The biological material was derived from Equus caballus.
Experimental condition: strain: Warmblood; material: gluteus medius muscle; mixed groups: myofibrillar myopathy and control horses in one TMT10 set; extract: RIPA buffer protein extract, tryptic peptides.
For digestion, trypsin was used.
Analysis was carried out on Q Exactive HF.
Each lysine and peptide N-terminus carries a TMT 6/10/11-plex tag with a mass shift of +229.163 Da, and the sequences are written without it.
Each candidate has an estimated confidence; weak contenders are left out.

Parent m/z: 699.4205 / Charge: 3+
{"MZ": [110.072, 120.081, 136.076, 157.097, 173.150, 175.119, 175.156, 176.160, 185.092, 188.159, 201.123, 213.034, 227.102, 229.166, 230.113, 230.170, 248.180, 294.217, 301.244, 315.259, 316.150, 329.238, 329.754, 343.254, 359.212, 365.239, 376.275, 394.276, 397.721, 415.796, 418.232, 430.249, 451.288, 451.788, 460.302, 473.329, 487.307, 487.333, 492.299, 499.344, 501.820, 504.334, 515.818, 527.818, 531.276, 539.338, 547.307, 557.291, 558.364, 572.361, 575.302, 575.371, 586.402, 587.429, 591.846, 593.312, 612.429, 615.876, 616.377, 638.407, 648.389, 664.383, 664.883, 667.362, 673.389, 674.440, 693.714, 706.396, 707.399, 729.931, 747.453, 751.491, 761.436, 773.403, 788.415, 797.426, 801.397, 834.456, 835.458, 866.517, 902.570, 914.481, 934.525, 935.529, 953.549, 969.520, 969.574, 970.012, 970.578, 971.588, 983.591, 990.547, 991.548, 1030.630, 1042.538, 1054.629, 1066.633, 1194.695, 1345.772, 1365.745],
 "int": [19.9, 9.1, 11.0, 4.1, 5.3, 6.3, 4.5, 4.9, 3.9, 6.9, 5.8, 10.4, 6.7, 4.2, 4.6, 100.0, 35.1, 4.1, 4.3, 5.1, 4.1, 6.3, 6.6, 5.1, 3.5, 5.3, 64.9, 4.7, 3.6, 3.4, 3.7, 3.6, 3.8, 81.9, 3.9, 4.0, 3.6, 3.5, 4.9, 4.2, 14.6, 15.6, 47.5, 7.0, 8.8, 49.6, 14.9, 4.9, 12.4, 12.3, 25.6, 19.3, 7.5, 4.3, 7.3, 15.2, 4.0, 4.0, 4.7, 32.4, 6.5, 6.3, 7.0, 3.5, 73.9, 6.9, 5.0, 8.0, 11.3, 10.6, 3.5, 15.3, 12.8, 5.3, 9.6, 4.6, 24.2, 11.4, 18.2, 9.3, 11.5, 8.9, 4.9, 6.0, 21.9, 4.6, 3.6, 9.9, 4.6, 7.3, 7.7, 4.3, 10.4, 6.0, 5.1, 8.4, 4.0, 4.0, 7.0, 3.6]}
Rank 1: KVTDQISDIVYK (high, 99%)
Elemental formula: C87[13C]12H165N18[15N]3O27 | Calculated mass: 2095.2497 Da | Precursor error: -4.8 ppm | Cleavages seen: 10 of 11 | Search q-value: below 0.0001 | Organism: Equus caballus | Precursor neutral mass: 2095.240 Da
What each peak is:
| m/z | ion |
|---|---|
| 376.275 | y1+ |
| 539.338 | y2+ |
| 638.407 | y3+ |
| 751.491 | y4+ |
| 866.517 | y5+ |
| 953.549 | y6+ |
| 1066.633 | y7+ |
| 1194.695 | y8+ |
| 587.429 | b1+ |
| 294.217 | b1++ |
| 394.276 | b3++ |
| 902.570 | b4+ |
| 451.788 | b4++ |
| 1030.630 | b5+ |
| 515.818 | b5++ |
| 572.361 | b6++ |
| 615.876 | b7++ |
| 1345.772 | b8+ |
| 673.389 | b8++ |
| 729.931 | b9++ |
| 664.383 | b8-H2O++ |
| 201.123 | internal VT |
| 316.150 | internal VTD |
| 136.076 | immonium Y |
| 230.170 | tag ion |
| 616.377 | b7++ M+1 |
| 664.883 | b8-H2O++ M+1 |
Probably mixed in: EAYLQVGVTTQVAQK/3 at m/z 698.40, with b2+ 430.249, y2+ 504.334, y3+ 575.371, b3+ 593.312, y4+ 674.440, b4+ 706.396, b5+ 834.456, b7+ 990.547